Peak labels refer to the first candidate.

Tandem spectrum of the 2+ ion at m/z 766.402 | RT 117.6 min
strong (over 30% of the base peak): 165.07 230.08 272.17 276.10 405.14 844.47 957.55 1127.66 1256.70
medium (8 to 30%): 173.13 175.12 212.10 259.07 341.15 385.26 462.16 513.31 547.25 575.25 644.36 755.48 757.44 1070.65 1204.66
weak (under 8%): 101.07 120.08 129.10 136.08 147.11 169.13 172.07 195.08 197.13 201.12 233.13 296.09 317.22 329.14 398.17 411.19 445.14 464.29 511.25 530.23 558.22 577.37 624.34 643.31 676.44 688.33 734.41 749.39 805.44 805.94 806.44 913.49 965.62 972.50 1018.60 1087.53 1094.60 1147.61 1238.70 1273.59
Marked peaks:
| m/z | ion |
|---|---|
| 175.12 | y1 +R |
| 272.17 | y2 +P |
| 385.26 | y3 +L |
| 513.31 | y4 +Q |
| 644.36 | y5 +M |
| 757.44 | y6 +L |
| 844.47 | y7 +S |
| 957.55 | y8 +L |
| 1070.65 | y9 +I |
| 1127.66 | y10 +G |
| 1256.70 | y11 +E |
| 276.10 | b2 +M[Oxidation]Q |
| 405.14 | b3 +E |
| 462.16 | b4 +G |
| 575.25 | b5 +I |
| 688.33 | b6 +L |
| 1238.70 | y11-H2O |
| 212.10 | b2-CH4SO |
| 259.07 | b2-NH3 |
| 341.15 | b3-CH4SO |
| 398.17 | b4-CH4SO |
| 445.14 | b4-NH3 |
| 511.25 | b5-CH4SO |
| 558.22 | b5-NH3 |
| 624.34 | b6-CH4SO |
| 547.25 | a5 |
| 734.41 | parent-CH4SO++ |
| 173.13 | internal LS-CO |
| 201.12 | internal LS |
| 101.07 | imm(Q) |
Putative peptide: M[Oxidation]QEGILSLMQLPR
Probability: 0.99
Bond coverage: 11 of 12 | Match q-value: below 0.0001 | Precursor neutral mass: 1530.789 Da
Further peaks fit a co-eluting peptide: DNVGEDNIVIFGLK [z=2] - y1 147.11, b2 230.08, y3 317.22, b3 329.14, y4 464.29, y5 577.37, y6 676.44, y11 1204.66

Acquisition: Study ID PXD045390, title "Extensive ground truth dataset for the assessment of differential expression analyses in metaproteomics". Proteins were cut into peptides with trypsin. Instrument = Orbitrap Exploris 480; fragmentation = HCD.